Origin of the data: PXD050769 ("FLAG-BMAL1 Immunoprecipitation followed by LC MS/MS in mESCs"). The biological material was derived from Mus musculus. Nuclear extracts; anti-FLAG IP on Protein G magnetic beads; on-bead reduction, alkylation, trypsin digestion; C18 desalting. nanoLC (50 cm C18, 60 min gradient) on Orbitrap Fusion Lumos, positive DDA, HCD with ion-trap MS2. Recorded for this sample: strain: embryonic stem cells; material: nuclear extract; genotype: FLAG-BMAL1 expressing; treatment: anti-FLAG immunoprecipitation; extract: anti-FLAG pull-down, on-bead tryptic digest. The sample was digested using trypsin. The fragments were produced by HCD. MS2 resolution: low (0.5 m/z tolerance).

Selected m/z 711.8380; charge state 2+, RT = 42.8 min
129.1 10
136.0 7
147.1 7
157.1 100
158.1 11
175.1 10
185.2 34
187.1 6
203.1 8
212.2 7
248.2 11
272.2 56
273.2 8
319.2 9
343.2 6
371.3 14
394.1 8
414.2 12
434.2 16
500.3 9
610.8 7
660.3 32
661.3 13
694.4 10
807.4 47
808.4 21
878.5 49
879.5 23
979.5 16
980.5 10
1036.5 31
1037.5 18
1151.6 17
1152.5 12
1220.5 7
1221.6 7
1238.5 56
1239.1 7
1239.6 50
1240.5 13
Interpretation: AISDGTAFC(+57.02)EVPR (prob. 0.99)
Chemical formula: C60H95N17O21S; Monoisotopic mass: 1421.6609 Da; Mass error: +0.4 ppm; Share of listed intensity explained: 72%; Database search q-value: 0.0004; Precursor neutral mass: 1421.661 Da; Order taken from the database: A1-I2, S3-D4, V11-P12
Interpreted peaks:
- y1, 175.1
- y3, 371.3
- y4, 500.3
- y5, 660.3
- y6, 807.4
- y7, 878.5
- y8, 979.5
- y9, 1036.5
- y11, 1238.5
- b2, 185.2
- y11-NH3, 1221.6
- y11-H2O^2, 610.8
- a2, 157.1
- y2 or b3, 272.2
- y10 or b11, 1151.6
- y5+i, 661.3
- y6+i, 808.4
- y7+i, 879.5
- y8+i, 980.5
- y9+i, 1037.5